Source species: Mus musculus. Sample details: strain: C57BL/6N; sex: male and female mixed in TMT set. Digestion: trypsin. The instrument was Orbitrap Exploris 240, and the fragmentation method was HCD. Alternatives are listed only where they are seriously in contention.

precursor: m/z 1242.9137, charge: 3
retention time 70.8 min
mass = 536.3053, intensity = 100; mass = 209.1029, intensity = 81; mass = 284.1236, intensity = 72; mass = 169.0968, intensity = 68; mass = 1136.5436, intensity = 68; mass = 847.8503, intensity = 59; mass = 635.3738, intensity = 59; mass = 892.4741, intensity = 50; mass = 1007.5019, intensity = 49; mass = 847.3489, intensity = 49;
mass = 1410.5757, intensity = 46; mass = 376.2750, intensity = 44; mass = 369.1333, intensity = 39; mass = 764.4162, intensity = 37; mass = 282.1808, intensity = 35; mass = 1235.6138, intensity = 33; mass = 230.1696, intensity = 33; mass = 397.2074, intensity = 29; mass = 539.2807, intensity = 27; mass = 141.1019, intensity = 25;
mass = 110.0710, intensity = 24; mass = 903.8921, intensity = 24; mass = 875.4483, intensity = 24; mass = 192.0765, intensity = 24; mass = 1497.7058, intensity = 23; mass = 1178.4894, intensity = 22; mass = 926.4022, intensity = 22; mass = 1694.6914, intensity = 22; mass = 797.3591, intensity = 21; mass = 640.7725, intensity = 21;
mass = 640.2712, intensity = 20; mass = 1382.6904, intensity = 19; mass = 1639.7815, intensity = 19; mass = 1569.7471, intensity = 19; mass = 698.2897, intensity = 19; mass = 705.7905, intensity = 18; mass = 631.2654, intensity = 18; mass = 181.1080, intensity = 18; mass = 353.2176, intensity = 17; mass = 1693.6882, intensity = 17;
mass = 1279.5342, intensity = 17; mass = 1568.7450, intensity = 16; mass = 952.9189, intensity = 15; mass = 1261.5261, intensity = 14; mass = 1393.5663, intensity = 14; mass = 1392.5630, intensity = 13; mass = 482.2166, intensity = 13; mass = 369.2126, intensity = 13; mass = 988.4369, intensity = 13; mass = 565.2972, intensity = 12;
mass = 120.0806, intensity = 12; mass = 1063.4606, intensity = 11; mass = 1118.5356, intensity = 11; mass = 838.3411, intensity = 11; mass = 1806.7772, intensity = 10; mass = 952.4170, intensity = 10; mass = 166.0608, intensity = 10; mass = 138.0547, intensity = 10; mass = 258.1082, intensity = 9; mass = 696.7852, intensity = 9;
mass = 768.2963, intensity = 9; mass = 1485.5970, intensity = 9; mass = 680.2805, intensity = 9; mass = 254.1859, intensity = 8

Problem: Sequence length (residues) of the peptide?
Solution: Peptide length = 31 residues.

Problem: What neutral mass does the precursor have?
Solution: 3725.719 Da. Working: subtract the proton mass 1.00728 from the m/z, then multiply by 3.

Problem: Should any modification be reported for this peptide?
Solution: Yes. To report: carbamidomethylation on C3, carbamidomethylation on C30 and a TMT 6/10/11-plex tag on K31.

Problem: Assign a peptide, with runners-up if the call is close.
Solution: AHC(+57.02)LSEVEHDTMPADLPAIAADFVEDQEVC(+57.02)K(+229.16) 0.99

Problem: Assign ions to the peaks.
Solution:
376.2750: y1
536.3053: y2
635.3738: y3
764.4162: y4
892.4741: y5
1007.5019: y6
1136.5436: y7
1235.6138: y8
1382.6904: y9
1497.7058: y10
1568.7450: y11
1639.7815: y12
209.1029: b2
369.1333: b3
482.2166: b4
698.2897: b6
797.3591: b7
926.4022: b8
1063.4606: b9
1178.4894: b10
1279.5342: b11
640.2712: b11++
1410.5757: b12
705.7905: b12++
1693.6882: b15
847.3489: b15++
1806.7772: b16
903.8921: b16++
952.4170: b17++
875.4483: y5-NH3
1118.5356: y7-H2O
680.2805: b6-H2O
1261.5261: b11-H2O
631.2654: b11-H2O++
1392.5630: b12-H2O
696.7852: b12-H2O++
838.3411: b15-H2O++
181.1080: a2
141.1019: internal-PA-CO
169.0968: internal-PA
258.1082: internal-QE
282.1808: internal-LPA
284.1236: internal-PAD
353.2176: internal-PAIA
397.2074: internal-PADL
539.2807: internal-PAIAAD
565.2972: internal-PADLPA
110.0710: H immonium
120.0806: F immonium
230.1696: intact tag
640.7725: b11++ 13C
847.8503: b15++ 13C
952.9189: b17++ 13C
1393.5663: b12-H2O 13C
1569.7471: y11 13C
1694.6914: b15 13C

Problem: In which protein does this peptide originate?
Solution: Albumin (Alb, P07724), residues 311 to 341.

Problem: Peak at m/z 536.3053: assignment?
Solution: The signal at m/z 536.3053 corresponds to y2, namely the last 2 residues (CK), charge 1+.